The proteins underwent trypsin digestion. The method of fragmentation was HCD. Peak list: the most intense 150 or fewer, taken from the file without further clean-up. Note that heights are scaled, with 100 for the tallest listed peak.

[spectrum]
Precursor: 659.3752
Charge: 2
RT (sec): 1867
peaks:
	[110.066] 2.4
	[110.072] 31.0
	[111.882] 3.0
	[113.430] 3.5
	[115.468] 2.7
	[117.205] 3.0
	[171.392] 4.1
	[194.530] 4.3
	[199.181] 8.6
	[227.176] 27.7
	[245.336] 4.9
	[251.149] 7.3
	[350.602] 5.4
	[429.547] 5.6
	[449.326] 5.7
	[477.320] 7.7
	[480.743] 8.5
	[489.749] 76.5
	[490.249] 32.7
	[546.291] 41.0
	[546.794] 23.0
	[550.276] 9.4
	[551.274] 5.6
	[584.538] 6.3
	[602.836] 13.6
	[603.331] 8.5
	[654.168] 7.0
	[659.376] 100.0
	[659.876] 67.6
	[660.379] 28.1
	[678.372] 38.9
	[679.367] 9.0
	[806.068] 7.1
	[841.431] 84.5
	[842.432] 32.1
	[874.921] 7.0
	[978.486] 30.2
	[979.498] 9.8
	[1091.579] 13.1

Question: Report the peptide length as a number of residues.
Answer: The peptide is 10 residues long.

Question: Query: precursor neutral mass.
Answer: Neutral mass: 1316.736 Da; formula: (m/z − 1.00728) × 2.

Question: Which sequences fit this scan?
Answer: ILLHYKFNNR
Probability correct: 0.99

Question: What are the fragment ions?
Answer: 550.276: y4; 678.372: y5; 841.431: y6; 978.486: y7; 489.749: y7^2; 1091.579: y8; 546.291: y8^2; 602.836: y9^2; 227.176: b2; 477.320: b4; 199.181: a2; 449.326: a4; 659.376: prec^2; 251.149: LH internal; 110.072: imm H; 490.249: y7^2 isotope; 546.794: y8^2 isotope; 659.876: prec^2 isotope; 660.379: prec^2 2nd isotope; 842.432: y6 isotope

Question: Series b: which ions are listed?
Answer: b2 and b4.

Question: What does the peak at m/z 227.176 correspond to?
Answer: That's b2 at m/z 227.176, in other words the first 2 residues (IL), charge 1+.